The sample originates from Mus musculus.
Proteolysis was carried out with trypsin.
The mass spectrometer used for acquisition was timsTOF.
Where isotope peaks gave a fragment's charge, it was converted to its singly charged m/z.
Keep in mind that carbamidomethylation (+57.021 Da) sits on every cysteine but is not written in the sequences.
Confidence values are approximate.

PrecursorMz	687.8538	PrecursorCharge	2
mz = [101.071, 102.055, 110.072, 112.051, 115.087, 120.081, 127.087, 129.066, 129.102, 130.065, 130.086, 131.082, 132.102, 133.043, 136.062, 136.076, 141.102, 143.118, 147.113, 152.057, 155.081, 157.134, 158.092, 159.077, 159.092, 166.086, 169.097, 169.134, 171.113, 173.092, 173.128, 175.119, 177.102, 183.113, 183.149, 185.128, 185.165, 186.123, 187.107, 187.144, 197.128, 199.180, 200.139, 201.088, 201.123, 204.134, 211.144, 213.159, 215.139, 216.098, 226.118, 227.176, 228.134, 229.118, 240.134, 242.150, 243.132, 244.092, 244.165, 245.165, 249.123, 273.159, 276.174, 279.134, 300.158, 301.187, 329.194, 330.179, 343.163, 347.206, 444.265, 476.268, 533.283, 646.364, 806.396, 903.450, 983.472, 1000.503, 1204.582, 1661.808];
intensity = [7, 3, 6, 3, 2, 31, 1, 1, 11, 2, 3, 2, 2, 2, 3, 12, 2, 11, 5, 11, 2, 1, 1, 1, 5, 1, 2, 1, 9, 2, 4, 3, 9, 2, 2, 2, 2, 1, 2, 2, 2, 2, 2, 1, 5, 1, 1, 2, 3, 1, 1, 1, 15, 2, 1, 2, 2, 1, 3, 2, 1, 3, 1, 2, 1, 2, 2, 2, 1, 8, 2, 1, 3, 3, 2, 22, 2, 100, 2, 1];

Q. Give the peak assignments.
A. 120.081 (Imm-F), 127.087 (int. GP-CO), 133.043 (Imm-C(cam)), 143.118 (a2), 155.081 (int. GP), 158.092 (y1-NH3), 171.113 (b2), 175.119 (y1), 200.139 (a3), 228.134 (b3), 533.283 (y5), 646.364 (y6), 806.396 (y7), 903.450 (y8), 983.472 (y9-NH3), 1000.503 (y9), 1204.582 (y11)

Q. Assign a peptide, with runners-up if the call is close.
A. GLGFPPCLGGPFR
Match probability: 99%

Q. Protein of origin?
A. Trifunctional enzyme subunit alpha, mitochondrial (Hadha, Q8BMS1), residues 707 to 719.

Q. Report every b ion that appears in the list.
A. b2 and b3.